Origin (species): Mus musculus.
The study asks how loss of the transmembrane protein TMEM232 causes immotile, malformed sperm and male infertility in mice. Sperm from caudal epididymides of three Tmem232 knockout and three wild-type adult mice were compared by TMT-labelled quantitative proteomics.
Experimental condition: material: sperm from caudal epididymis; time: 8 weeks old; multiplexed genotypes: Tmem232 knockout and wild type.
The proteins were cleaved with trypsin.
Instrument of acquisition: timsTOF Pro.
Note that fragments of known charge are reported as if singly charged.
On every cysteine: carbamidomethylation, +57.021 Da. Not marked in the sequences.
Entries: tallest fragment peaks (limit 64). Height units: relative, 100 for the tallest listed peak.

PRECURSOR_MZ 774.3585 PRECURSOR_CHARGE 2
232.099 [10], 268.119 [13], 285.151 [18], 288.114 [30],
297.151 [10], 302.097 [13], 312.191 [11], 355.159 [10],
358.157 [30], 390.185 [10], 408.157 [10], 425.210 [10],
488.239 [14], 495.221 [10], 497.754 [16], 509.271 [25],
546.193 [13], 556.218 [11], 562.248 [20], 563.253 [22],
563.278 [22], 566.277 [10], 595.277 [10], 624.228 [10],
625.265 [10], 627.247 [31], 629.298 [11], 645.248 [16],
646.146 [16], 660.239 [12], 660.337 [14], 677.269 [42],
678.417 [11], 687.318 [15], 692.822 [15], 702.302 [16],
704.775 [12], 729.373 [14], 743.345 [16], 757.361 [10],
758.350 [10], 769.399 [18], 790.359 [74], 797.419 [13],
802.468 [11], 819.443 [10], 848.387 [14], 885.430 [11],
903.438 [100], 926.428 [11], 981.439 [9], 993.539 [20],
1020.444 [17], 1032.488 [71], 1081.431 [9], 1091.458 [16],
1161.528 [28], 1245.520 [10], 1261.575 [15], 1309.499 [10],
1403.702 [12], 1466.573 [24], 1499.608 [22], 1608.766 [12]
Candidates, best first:
  ASEVEEILDGNDEK: 99%
PTMs: none
Chemical formula: C63H102N16O29
Calculated monoisotopic mass: 1546.6999 Da
Matched intensity: 37%
Bonds covered: 7 of 13
Species: Mus musculus
Ion assignments: {"562.248": "y5", "677.269": "y6", "790.359": "y7", "903.438": "y8", "1032.488": "y9", "1161.528": "y10", "288.114": "b3", "758.350": "b7", "660.239": "y6-NH3", "885.430": "y8-H2O", "358.157": "EVE internal"}